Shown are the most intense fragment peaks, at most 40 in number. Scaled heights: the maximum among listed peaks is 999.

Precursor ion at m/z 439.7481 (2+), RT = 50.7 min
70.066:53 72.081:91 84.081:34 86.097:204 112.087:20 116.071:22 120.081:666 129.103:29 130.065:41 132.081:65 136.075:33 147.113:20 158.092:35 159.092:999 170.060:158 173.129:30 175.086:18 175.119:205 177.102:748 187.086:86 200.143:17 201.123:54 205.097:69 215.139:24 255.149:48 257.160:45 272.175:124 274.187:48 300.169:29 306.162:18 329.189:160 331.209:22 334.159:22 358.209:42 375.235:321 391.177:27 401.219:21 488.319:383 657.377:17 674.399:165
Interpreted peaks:
175.119 → y1 +R
274.187 → y2 +V
375.235 → y3 +T
488.319 → y4 +I
674.399 → y5 +W
205.097 → b2 +GF
391.177 → b3 +W
158.092 → y1-NH3
257.160 → y2-NH3
358.209 → y3-NH3
657.377 → y5-NH3
329.189 → y5-NH3++
187.086 → b2-H2O
177.102 → a2
173.129 → internal TV-CO
201.123 → internal TV
215.139 → internal IT
272.175 → internal WI-CO
300.169 → internal WI
401.219 → internal WIT
72.081 → imm. V
86.097 → imm. L/I
112.087 → imm. R-NH3
120.081 → imm. F
159.092 → imm. W
Top hit: GFWITVR 0.99
Elemental formula: C43H63N11O9
Bond coverage: 5 of 6
Organism: Diaphorina citri

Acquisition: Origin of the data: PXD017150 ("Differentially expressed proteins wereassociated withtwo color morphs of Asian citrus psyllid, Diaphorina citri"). Species sampled: Diaphorina citri. The protease used was trypsin. The mass spectrometer was Q Exactive.